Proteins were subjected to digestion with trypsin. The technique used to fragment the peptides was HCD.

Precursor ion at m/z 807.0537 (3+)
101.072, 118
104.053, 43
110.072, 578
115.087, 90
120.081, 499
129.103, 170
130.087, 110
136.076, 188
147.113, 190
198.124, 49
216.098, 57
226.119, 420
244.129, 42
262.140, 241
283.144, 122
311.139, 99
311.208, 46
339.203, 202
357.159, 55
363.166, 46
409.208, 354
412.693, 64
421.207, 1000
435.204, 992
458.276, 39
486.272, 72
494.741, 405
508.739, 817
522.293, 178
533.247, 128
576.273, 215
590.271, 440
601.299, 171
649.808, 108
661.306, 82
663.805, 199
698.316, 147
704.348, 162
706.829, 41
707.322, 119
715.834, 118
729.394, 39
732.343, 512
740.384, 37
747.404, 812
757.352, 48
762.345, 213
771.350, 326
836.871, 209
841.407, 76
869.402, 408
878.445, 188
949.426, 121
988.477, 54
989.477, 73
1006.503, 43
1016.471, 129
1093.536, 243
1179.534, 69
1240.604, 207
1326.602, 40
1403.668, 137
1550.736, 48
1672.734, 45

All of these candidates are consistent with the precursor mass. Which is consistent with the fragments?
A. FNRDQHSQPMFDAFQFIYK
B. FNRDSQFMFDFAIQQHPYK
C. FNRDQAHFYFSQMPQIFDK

C
Matched b and y ions: 3 for A, 2 for B and 27 for C.

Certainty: firm
Assigned peaks:
imm Q: 101.07
imm M: 104.05
imm H: 110.07
imm F: 120.08
y1-H2O: 129.10
y1-NH3: 130.09
imm Y: 136.08
y1: 147.11
PQ-CO internal: 198.12
SQ internal: 216.10
PQ internal: 226.12
y2-H2O: 244.13
y2: 262.14
FY-CO internal: 283.14
FY internal: 311.14
PQI internal: 339.20
QMP internal: 357.16
FSQ internal: 363.17
y3: 409.21
b7^2: 435.20
PQIF internal: 486.27
b8^2: 508.74
y4: 522.29
b4: 533.25
b9^2: 590.27
PQIFD internal: 601.30
b5: 661.31
b10^2: 663.81
b11-H2O^2: 698.32
a6: 704.35
b11^2: 707.32
y6-H2O: 729.39
b6: 732.34
y6: 747.40
b12-H2O^2: 762.35
b12^2: 771.35
b13^2: 836.87
a7: 841.41
b7: 869.40
y7: 878.45
b15^2: 949.43
a8: 988.48
y8-NH3: 989.48
y8: 1006.50
b8: 1016.47
y9: 1093.54
b9: 1179.53
y10: 1240.60
b10: 1326.60
y11: 1403.67
y12: 1550.74
b13: 1672.73